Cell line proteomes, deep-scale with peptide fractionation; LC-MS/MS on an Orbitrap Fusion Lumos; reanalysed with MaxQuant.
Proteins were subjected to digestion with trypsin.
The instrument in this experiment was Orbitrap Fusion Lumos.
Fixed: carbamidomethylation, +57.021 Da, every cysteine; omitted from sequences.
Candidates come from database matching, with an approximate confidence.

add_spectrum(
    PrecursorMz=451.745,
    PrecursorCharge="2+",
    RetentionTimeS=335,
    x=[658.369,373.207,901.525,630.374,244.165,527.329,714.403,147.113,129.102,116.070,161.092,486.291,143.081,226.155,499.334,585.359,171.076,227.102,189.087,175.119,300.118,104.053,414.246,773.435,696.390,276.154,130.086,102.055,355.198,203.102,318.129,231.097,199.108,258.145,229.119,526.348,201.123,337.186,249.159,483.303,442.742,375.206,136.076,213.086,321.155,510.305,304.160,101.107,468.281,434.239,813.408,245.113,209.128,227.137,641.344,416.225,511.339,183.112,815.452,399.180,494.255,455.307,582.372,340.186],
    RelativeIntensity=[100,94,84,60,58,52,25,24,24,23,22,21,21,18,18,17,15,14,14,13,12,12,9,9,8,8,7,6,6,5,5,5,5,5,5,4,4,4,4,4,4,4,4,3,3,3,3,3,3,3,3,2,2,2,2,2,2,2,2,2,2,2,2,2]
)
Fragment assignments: 101.107 [imm K] | 102.055 [imm E] | 129.102 [y1-H2O] | 130.086 [y1-NH3] | 147.113 [y1] | 161.092 [a2] | 171.076 [b2-H2O] | 189.087 [b2] | 258.145 [y2-H2O] | 276.154 [y2] | 300.118 [b3-H2O] | 318.129 [b3] | 340.186 [int. LPE] | 355.198 [y3-H2O] | 373.207 [y3] | 442.742 [precursor-H2O++] | 468.281 [y4-H2O] | 486.291 [y4] | 585.359 [y5] | 696.390 [y6-H2O] | 714.403 [y6] | 815.452 [y7]
Candidates, best first:
1. STEVLPEK | 99%
Modifications: none | Formula: C39H67N9O15 | Theoretical neutral mass: 901.4757 Da | Share of listed intensity explained: 36% | Order not fixed by the main ion series: none